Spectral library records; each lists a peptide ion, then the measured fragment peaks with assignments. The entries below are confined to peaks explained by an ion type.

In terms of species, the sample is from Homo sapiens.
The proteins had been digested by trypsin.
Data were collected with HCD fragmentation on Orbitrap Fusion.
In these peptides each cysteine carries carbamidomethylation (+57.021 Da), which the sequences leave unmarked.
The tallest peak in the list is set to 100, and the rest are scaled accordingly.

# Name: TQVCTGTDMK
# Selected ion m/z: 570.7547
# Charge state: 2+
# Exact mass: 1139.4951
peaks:
• 129.102,2 [y1-H2O]
• 130.086,2 [y1-NH3]
• 133.043,1 [C(cam) immonium]
• 147.113,6 [y1]
• 202.118,4 [a2]
• 212.103,7 [b2-H2O]
• 230.113,83 [b2]
• 260.106,4 [internal-VC]
• 260.142,1 [y2-H2O]
• 262.086,1 [internal-CT]
• 274.103,1 [internal-GTD]
• 278.153,25 [y2]
• 311.173,2 [b3-H2O]
• 312.155,2 [b3-NH3]
• 329.182,8 [b3]
• 361.153,1 [internal-VCT]
• 375.151,5 [internal-TGTD]
• 393.180,9 [y3]
• 489.212,1 [b4]
• 494.228,4 [y4]
• 511.226,8 [y9-H2O++]
• 551.250,19 [y5]
• 652.297,30 [y6]
• 794.317,6 [y7-H2O]
• 795.300,8 [y7-NH3]
• 812.327,61 [y7]
• 893.386,8 [y8-H2O]
• 911.396,100 [y8]
• 1022.430,12 [y9-NH3]
END
Match probability: 0.99

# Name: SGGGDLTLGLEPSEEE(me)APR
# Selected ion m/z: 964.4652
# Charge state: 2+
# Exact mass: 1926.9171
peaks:
• 202.082,2 [b3]
• 215.138,3 [internal-LT]
• 230.076,3 [internal-GGD]
• 255.145,4 [y2-NH3]
• 259.103,1 [b4]
• 272.172,7 [y2]
• 287.098,4 [internal-GGGD]
• 312.155,1 [internal-E(me)AP]
• 343.207,4 [y3]
• 356.119,14 [b5-H2O]
• 374.130,16 [b5]
• 459.220,6 [a6]
• 469.203,8 [b6-H2O]
• 486.266,7 [y4]
• 487.214,6 [b6]
• 560.267,1 [a7]
• 570.251,13 [b7-H2O]
• 588.262,7 [b7]
• 615.310,8 [y5]
• 673.351,1 [a8]
• 683.332,7 [b8-H2O]
• 701.341,2 [b8]
• 740.354,5 [b9-H2O]
• 758.368,3 [b9]
• 831.384,3 [y7]
• 853.437,2 [b10-H2O]
• 910.425,3 [y8-H2O]
• 911.414,3 [y8-NH3]
• 928.436,97 [y8]
• 1039.465,7 [y9-H2O]
• 1057.478,41 [y9]
• 1170.562,21 [y10]
• 1209.575,1 [y11-H2O]
• 1227.583,100 [y11]
• 1340.668,47 [y12]
• 1423.712,1 [y13-H2O]
• 1441.714,32 [y13]
• 1554.799,2 [y14]
END
Match probability: 0.85